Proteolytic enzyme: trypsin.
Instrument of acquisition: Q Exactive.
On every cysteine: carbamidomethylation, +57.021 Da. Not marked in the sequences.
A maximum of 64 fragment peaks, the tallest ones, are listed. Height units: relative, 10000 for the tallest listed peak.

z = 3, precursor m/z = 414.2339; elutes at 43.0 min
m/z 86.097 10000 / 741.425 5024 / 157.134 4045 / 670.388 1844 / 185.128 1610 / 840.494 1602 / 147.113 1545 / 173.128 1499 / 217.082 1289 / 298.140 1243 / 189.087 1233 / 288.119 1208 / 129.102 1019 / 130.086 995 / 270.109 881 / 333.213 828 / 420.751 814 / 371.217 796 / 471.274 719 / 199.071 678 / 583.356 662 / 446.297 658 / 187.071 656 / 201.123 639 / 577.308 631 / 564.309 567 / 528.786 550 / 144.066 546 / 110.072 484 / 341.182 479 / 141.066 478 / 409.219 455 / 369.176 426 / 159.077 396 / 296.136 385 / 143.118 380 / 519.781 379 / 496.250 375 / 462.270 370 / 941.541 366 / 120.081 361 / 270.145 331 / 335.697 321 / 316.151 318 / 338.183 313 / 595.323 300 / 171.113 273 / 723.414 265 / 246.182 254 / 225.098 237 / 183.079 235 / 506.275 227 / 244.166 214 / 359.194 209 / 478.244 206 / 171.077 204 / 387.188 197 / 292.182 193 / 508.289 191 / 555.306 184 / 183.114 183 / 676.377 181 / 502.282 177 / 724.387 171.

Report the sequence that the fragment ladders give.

The neutral mass calculated from the precursor m/z 414.2339 and charge 3+ is 1239.680 Da.

Stepping through the y ions from the C-terminus, beginning from water plus a proton (19.018):
y1 147.113: +128.095 = K
y2 246.182: +99.069 = V
y3 333.213: +87.031 = S
y4 446.297: +113.084 = L/I
y5 583.356: +137.059 = H
y6 670.388: +87.032 = S
y7 741.425: +71.037 = A
y8 840.494: +99.069 = V
y9 941.541: +101.047 = T
From the last y ion up to MH+: 299.15 = a gap consistent with L/I + W

Putting the steps together: <299.15>TVASHLSVK. This is not a full sequence. Any L could be I.

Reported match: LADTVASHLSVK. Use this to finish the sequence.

Gap 299.15 -> LAD (299.148)
Peptide mass: 1239.682 Da (calculated).

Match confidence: 99%
Assigned peaks: 86.097: L/I immonium; 110.072: H immonium; 129.102: y1-18; 130.086: y1-17; 141.066: int(AS-18); 143.118: int(VA-28); 147.113: y1; 157.134: a2; 159.077: int(AS); 171.113: int(VA); 173.128: int(TV-28); 183.114: int(TV-18); 185.128: b2; 187.071: int(AD); 189.087: int(DT-28); 199.071: int(DT-18); 201.123: int(TV); 217.082: int(DT); 225.098: int(SH); 246.182: y2; 270.109: int(ADT-18); 288.119: int(ADT); 292.182: y5(2+); 296.136: int(ASH); 298.140: int(DTV-18); 316.151: int(DTV); 333.213: y3; 335.697: y6(2+); 338.183: int(SHL); 359.194: int(TVAS); 371.217: y7(2+); 387.188: int(ADTV); 409.219: int(ASHL); 420.751: y8(2+); 446.297: y4; 462.270: y9-18(2+); 471.274: y9(2+); 519.781: y10-18(2+); 528.786: y10(2+); 555.306: y11-18(2+); 564.309: y11(2+); 583.356: y5; 670.388: y6; 723.414: y7-18; 741.425: y7; 840.494: y8; 941.541: y9